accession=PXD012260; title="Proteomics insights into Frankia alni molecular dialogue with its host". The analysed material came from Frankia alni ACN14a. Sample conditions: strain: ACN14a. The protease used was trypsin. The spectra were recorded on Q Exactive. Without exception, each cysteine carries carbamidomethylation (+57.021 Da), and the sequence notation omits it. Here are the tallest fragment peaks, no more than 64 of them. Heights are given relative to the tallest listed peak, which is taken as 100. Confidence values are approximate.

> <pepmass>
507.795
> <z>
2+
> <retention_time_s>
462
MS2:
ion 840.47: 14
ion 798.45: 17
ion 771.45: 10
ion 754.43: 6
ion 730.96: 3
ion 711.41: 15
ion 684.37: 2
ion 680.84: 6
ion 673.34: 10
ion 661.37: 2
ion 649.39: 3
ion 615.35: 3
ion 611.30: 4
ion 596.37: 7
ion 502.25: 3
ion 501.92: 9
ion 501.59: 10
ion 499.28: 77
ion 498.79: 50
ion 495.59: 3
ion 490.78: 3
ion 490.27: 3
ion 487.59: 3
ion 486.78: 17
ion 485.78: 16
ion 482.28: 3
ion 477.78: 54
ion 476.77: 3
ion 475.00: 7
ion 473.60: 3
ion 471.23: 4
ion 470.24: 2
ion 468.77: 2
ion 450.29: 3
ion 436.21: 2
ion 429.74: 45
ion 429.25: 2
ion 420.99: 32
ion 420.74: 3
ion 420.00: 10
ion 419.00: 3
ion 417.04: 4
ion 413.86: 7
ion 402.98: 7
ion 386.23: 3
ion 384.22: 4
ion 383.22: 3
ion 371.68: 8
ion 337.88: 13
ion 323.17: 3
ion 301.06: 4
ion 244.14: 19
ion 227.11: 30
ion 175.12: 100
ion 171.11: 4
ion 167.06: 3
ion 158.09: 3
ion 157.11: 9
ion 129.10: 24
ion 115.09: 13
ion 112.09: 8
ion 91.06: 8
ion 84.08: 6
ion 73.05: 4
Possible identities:
#1 SRPELTRR (prob. 60%)
Observed mass: 1013.575 Da
Fragment assignments:
imm(R-NH3)	112.09
y1-H2O	157.11
y1-NH3	158.09
y1	175.12
b2-NH3	227.11
b2	244.14
y6++	386.23
b7++	420.74
b4	470.24
precursor-H2O++	498.79
precursor-NH3++	499.28
b6	684.37
y6-NH3	754.43
y6	771.45
b7	840.47